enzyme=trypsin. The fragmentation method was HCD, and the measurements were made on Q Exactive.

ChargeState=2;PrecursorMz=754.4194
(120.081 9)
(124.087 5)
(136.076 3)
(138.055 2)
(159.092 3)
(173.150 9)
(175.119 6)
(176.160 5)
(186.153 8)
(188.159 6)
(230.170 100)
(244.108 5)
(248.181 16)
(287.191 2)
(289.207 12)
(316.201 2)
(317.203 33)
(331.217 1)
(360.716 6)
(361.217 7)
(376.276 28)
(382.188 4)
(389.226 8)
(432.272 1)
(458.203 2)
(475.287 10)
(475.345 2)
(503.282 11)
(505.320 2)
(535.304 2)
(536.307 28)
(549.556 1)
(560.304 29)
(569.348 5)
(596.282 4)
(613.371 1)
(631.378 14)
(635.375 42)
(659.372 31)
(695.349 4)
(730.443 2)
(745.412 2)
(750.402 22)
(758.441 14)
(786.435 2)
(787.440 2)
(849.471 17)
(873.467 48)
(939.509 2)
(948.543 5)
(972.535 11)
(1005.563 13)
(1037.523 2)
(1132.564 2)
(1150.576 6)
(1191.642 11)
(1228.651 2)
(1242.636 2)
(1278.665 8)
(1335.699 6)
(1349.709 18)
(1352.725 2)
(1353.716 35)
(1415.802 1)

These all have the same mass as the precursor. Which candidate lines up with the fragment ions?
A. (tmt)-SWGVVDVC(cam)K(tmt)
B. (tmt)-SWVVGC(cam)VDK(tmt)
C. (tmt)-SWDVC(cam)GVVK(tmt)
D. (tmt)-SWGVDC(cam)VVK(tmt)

It is A, (tmt)-SWGVVDVC(cam)K(tmt).

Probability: 99%
Assigned peaks:
159.092 → imm W
230.170 → cleaved tag
244.108 → internal WG
289.207 → a1
317.203 → b1
376.276 → y1
475.287 → a2
503.282 → b2
536.307 → y2
560.304 → b3
631.378 → a4
635.375 → y3
659.372 → b4
730.443 → a5
745.412 → prec-H2O++
750.402 → y4
758.441 → b5
849.471 → y5
873.467 → b6
948.543 → y6
972.535 → b7
1005.563 → y7
1132.564 → b8
1191.642 → y8